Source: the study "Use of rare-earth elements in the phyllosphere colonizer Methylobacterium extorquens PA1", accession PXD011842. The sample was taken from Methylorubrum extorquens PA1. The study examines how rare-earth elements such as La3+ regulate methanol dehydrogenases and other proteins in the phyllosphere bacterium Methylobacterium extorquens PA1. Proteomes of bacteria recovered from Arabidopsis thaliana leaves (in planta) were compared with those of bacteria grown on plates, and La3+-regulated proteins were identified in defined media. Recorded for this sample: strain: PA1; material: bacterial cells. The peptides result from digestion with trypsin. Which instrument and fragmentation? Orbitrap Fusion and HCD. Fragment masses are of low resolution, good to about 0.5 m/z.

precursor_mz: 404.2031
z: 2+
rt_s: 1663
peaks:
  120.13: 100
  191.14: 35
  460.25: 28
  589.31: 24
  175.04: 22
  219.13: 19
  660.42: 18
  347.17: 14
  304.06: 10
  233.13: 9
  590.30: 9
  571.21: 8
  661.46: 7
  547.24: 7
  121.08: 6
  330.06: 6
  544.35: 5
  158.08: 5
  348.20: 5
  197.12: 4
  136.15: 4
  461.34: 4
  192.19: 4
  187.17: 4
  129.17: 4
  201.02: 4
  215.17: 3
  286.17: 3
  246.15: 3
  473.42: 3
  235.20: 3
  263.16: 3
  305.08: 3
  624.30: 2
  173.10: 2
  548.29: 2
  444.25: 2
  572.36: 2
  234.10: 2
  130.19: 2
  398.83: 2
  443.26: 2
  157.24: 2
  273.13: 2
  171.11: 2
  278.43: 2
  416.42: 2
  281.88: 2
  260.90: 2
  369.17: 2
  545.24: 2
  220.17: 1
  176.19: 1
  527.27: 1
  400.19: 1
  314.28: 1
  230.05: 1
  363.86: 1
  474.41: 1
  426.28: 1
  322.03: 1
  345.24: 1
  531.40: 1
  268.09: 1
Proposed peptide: FAEIGDR
Confidence: confident, 98%
Lower-ranked matches: nothing close
Modified residues: none; Elemental formula: C35H54N10O12; Theoretical neutral mass: 806.3923 Da; Precursor error: -0.8 ppm; Cleavages seen: 5 of 6; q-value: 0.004; Protein: Pyruvate kinase (pyk, A0A1S1P7P5); Protein positions: 441-447; Protein's organism: Methylorubrum extorquens
Fragment assignments: 191.14 (a2), 460.25 (y4), 589.31 (y5), 175.04 (y1), 219.13 (b2), 660.42 (y6), 347.17 (y3), 590.30 (y5 M+1), 571.21 (y5-H2O), 661.46 (y6 M+1), 158.08 (y1-NH3), 348.20 (b3), 201.02 (b2-H2O), 572.36 (y5-H2O M+1)